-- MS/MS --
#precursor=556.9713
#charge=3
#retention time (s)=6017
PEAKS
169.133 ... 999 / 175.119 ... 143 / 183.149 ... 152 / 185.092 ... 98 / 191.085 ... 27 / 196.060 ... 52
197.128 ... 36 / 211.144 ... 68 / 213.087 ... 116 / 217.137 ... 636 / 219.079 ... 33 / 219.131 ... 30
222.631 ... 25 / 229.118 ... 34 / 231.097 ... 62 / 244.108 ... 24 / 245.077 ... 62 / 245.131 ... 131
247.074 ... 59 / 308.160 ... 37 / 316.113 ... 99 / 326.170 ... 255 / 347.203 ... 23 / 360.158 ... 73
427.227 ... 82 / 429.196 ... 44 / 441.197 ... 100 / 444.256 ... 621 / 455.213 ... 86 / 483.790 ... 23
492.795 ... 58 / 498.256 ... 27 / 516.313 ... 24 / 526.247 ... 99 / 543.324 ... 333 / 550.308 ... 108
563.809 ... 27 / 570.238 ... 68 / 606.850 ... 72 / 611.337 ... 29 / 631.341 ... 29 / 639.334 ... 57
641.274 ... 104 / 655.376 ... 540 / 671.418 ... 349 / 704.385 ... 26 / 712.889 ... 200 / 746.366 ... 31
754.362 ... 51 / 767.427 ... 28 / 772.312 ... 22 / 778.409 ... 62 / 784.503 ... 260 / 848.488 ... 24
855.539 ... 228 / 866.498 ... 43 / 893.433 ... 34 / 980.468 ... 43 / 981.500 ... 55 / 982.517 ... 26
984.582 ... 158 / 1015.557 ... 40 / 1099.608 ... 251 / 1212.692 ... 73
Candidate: LMDPLDEALKVPATR
Confidence in the match: firm
Calculated mass: 1667.8916 Da
Explained intensity: 88%
Protein: Fe-S metabolism associated family protein (SPO2165, Q5LRG3)
Residues: 32-46
Protein's organism: Ruegeria pomeroyi
Neutral mass: 1667.892 Da
Stretches of unproven order: A13-T14
Fragment ions: {"internal VP-28": 169.13, "y1": 175.12, "internal PL-28": 183.15, "internal DP-28": 185.09, "internal VP": 197.13, "internal PL": 211.14, "internal DP": 213.09, "a2": 217.14, "internal MD-28": 219.08, "y4(2+)": 222.63, "internal LD": 229.12, "internal DE": 245.08, "b2": 245.13, "internal MD": 247.07, "internal DEA": 316.11, "internal DPL": 326.17, "y3": 347.20, "b3": 360.16, "y4-17": 427.23, "internal LDEA": 429.20, "internal DPLD": 441.20, "y4": 444.26, "internal PLDE": 455.21, "y9-18(2+)": 483.79, "y9(2+)": 492.80, "internal PLDEA": 526.25, "y5": 543.32, "y10(2+)": 550.31, "y11(2+)": 606.85, "internal PLDEAL": 639.33, "y12(2+)": 655.38, "y6": 671.42, "y13(2+)": 712.89, "y14(2+)": 778.41, "y7": 784.50, "y8": 855.54, "b9-18": 980.47, "y9": 984.58, "y10": 1099.61, "y11": 1212.69}

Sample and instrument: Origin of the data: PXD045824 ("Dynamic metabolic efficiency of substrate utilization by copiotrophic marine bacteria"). Species listed for the study: Alteromonas macleodii and Ruegeria pomeroyi DSS-3. Recorded for this sample: strain: DSS-3; material: cells; medium: glucose + acetate. Protein cleavage by trypsin. The peptides were measured on Orbitrap Fusion.